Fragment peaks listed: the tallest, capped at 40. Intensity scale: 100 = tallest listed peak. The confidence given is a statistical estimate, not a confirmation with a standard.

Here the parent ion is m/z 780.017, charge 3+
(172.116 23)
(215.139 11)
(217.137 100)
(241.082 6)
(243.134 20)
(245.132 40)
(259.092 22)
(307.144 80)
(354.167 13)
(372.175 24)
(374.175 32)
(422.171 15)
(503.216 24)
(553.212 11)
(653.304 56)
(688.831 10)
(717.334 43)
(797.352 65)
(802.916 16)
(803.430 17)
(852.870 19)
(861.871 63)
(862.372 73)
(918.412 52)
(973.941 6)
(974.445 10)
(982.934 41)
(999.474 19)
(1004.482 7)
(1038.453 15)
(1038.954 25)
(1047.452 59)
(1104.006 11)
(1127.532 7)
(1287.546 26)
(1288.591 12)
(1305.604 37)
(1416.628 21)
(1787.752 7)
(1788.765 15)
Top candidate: MLEELEC(+57.02)GAPGARGAATAMDC(+57.02)K
Posterior probability: 99%
Calculated monoisotopic mass: 2337.0222 Da; Organism: Homo sapiens; Residues the ladder does not order: P10-A18, C21-K22
Fragment matches:
215.139,int LE-CO
217.137,a_2
241.082,int EE-H2O
243.134,int LE
245.132,b_2
259.092,int EE
307.144,y_2
354.167,int LEE-H2O
372.175,int LEE
374.175,b_3
422.171,y_3
503.216,b_4
553.212,y_4
653.304,y_13++
688.831,y_14++
717.334,y_15++
797.352,y_16++
852.870,y_17-H2O++
861.871,y_17++
862.372,y_17++ isotope
918.412,y_18++
982.934,y_19++
1038.453,y_20-H2O++
1038.954,y_20-NH3++
1047.452,y_20++
1104.006,y_21++
1288.591,y_13-NH3
1305.604,y_13
1416.628,y_15-NH3

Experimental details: The analysed material came from Homo sapiens. Sample conditions: strain: U2OS; treatment: untreated; time: 0 h; extract: His10-SUMO-2 conjugate purification (denaturing). Digest: trypsin. Dissociation method: HCD.